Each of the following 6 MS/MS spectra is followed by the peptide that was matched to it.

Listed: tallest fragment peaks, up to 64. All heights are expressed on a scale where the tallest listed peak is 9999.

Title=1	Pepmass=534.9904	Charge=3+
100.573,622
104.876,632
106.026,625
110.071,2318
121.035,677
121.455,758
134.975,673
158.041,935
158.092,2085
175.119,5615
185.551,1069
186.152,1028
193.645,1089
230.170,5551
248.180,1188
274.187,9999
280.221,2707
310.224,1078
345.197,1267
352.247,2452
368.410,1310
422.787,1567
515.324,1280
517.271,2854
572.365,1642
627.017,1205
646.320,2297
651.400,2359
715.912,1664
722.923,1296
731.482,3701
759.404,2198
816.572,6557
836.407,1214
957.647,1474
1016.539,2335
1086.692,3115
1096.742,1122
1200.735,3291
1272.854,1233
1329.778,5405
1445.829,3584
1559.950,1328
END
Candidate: [TMT6plex]-K[TMT6plex]GSILEGGEVR, probability 0.99
What each peak is: [(274.19, "y2"), (175.12, "y1"), (230.17, "cleaved tag"), (1329.78, "b9"), (731.48, "b3"), (1200.74, "b8"), (1086.69, "b6"), (517.27, "y5"), (1016.54, "y10"), (646.32, "y6"), (759.40, "y7"), (158.09, "y1-NH3"), (572.37, "b7²⁺"), (422.79, "b4²⁺"), (957.65, "b5")]

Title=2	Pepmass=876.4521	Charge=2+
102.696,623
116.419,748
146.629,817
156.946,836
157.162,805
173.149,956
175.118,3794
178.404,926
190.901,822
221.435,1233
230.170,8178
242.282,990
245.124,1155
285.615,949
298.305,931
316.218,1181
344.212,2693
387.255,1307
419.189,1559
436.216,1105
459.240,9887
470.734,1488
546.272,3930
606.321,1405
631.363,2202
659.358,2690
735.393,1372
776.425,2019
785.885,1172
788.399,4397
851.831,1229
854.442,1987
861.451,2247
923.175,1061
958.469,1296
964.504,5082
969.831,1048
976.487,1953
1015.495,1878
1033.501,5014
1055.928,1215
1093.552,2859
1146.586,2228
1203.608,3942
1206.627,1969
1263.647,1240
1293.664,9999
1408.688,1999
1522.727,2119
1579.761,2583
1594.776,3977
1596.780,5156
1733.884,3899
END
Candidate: [TMT6plex]-NDSLESTGLGLSSSR, probability 0.99
What each peak is: [(1293.66, "y13"), (459.24, "b2"), (230.17, "cleaved tag"), (964.50, "y10"), (1033.50, "b8"), (788.40, "b5"), (1203.61, "b10"), (546.27, "b3"), (175.12, "y1"), (1093.55, "y11"), (344.21, "b1"), (659.36, "b4"), (1146.59, "b9"), (631.36, "a4"), (776.43, "y8"), (1408.69, "y14"), (1206.63, "y12"), (976.49, "b7"), (1015.50, "b8-H2O"), (419.19, "y4-NH3"), (606.32, "y6"), (958.47, "b7-H2O"), (316.22, "a1"), (245.12, "y2-NH3"), (436.22, "y4")]

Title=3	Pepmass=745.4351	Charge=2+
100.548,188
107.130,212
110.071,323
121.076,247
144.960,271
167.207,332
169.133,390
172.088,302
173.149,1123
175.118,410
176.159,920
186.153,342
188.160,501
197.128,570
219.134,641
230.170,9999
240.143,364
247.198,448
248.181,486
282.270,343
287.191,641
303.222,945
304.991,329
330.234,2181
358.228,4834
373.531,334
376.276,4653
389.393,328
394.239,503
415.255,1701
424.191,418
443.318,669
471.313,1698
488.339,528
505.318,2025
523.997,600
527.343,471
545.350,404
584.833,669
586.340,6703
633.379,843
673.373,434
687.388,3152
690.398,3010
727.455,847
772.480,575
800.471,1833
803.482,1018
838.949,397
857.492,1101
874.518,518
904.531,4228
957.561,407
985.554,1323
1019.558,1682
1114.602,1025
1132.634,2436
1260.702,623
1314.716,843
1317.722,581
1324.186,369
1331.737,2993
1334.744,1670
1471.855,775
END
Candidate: [TMT6plex]-QLDTLGQEK[TMT6plex], probability 0.99
What each peak is: [(230.17, "cleaved tag"), (586.34, "b3"), (358.23, "b1"), (376.28, "y1"), (904.53, "y6"), (687.39, "b4"), (690.40, "y4"), (1132.63, "y8"), (330.23, "a1"), (505.32, "y2"), (800.47, "b5"), (471.31, "b2"), (1019.56, "y7"), (985.55, "b7"), (857.49, "b6"), (1114.60, "b8"), (803.48, "y5"), (633.38, "y3"), (443.32, "a2"), (772.48, "a5"), (673.37, "y4-NH3"), (957.56, "a7")]

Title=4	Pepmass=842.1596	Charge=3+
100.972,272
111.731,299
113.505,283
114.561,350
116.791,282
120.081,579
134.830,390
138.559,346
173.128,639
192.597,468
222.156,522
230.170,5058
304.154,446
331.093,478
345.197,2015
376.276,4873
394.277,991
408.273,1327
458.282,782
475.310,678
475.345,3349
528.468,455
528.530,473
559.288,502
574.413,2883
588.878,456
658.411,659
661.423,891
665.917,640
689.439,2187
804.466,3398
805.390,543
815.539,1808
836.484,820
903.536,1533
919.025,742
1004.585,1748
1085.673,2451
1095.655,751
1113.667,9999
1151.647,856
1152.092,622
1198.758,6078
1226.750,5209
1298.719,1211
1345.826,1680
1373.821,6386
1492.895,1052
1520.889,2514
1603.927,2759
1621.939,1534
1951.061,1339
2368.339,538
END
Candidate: [TMT6plex]-DLK[TMT6plex]PSNIFFTVDDVVK[TMT6plex], probability 0.99
What each peak is: [(1113.67, "b6"), (1373.82, "b8"), (1198.76, "a7"), (1226.75, "b7"), (230.17, "cleaved tag"), (376.28, "y1"), (804.47, "y5"), (475.35, "y2"), (574.41, "y3"), (1603.93, "b10-H2O"), (1520.89, "b9"), (1085.67, "a6"), (689.44, "y4"), (345.20, "b1"), (815.54, "b3"), (1004.59, "y7"), (1345.83, "a8"), (1621.94, "b10"), (903.54, "y6"), (1951.06, "b13"), (408.27, "b3²⁺"), (1298.72, "y9"), (1492.90, "a9"), (1151.65, "y8"), (836.48, "precursor-NH3³⁺"), (458.28, "b2"), (1095.66, "b6-H2O"), (120.08, "imm(F)"), (559.29, "int PSNIF")]

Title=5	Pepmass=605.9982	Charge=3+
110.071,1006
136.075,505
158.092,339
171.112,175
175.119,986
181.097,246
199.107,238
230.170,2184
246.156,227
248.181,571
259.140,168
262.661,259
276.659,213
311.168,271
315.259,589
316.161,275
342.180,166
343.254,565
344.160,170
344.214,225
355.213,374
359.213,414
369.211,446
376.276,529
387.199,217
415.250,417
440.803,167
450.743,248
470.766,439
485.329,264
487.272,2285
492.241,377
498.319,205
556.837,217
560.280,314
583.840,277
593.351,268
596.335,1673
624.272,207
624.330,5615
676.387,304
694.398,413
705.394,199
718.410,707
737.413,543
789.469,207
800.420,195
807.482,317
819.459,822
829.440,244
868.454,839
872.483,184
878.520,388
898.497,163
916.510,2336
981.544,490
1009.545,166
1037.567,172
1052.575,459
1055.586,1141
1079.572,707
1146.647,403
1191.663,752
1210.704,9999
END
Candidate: [TMT6plex]-EQHIYPTIISTER, probability 0.99
What each peak is: [(624.33, "b3"), (916.51, "y8"), (487.27, "b2"), (230.17, "cleaved tag"), (596.34, "a3"), (110.07, "imm(H)"), (175.12, "y1"), (819.46, "y7"), (1079.57, "y9"), (718.41, "y6"), (737.41, "b4"), (136.08, "imm(Y)"), (369.21, "b4²⁺"), (359.21, "b1"), (492.24, "y4"), (158.09, "y1-NH3"), (450.74, "b5²⁺"), (181.10, "int PT-H2O"), (199.11, "int PT"), (387.20, "y3-H2O"), (171.11, "int PT-CO"), (898.50, "y8-H2O")]

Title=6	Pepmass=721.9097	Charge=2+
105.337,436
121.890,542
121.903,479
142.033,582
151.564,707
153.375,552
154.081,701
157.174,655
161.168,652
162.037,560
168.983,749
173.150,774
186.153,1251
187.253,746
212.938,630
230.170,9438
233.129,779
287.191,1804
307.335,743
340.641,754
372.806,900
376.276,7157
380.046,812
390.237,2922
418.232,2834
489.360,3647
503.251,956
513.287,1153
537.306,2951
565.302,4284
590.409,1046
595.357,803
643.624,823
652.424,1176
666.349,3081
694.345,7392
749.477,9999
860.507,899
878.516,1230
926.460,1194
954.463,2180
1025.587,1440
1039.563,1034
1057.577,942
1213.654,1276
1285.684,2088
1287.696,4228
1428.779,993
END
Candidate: [TMT6plex]-GMFEPYLK[TMT6plex], probability 0.99
What each peak is: [(749.48, "y4"), (230.17, "cleaved tag"), (694.35, "b4"), (376.28, "y1"), (565.30, "b3"), (489.36, "y2"), (666.35, "a4"), (537.31, "a3"), (390.24, "a2"), (418.23, "b2"), (954.46, "b6"), (287.19, "b1"), (1025.59, "y6"), (878.52, "y5"), (926.46, "a6"), (652.42, "y3"), (503.25, "int EPYL"), (860.51, "y5-H2O")]

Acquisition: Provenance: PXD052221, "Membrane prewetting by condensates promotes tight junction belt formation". In terms of species, the sample is from Canis lupus familiaris. Peptides were generated by digestion with trypsin. What were the spectra measured on? Orbitrap Fusion Lumos.